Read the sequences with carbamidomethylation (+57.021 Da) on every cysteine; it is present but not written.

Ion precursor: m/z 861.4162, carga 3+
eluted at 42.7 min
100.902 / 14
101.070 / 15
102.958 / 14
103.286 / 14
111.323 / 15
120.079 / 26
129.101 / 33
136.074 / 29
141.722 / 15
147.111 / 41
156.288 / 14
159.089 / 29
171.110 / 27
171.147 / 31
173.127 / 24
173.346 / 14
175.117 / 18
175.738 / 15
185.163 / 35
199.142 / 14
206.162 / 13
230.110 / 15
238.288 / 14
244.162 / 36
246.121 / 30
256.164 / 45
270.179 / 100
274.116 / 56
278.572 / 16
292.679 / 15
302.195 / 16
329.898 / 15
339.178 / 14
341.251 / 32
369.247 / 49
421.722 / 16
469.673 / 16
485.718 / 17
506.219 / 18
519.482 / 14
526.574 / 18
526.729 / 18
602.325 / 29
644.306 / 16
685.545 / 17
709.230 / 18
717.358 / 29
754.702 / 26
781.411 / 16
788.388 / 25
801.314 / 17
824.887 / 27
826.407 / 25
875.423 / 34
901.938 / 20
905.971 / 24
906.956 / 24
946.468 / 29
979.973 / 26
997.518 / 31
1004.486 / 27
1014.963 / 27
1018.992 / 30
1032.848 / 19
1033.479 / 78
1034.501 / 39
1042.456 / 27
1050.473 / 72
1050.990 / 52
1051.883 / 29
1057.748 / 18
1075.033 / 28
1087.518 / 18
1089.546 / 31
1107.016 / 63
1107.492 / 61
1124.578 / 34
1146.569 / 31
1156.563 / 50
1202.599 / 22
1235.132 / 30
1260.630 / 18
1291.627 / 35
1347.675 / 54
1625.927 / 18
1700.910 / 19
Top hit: IGVVISSYMHFTNVSASADQALDR selected as M+1 [90%]
Calculated monoisotopic mass: 2580.2642 Da | Matched intensity: 35% | Source protein: Tensin-3 (TNS3, Q68CZ2) | Species: Homo sapiens | Precursor neutral mass: 2581.227 Da (M+1 peak)
Fragment annotation: 101.070 is imm(Q) | 120.079 is imm(F) | 136.074 is imm(Y) | 171.110 is b2 | 175.117 is y1 | 256.164 is int(GVV) | 270.179 is b3 | 341.251 is a4 | 369.247 is b4 | 602.325 is y5 | 717.358 is y6 | 788.388 is y7 | 875.423 is y8 | 946.468 is y9 | 1033.479 is y10 | 1050.473 is y19++ | 1107.016 is y20++ | 1146.569 is b22++ | 1156.563 is y21++ | 1347.675 is y13

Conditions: The sample is from Homo sapiens. The digest was prepared with trypsin. Method used for fragmentation: HCD.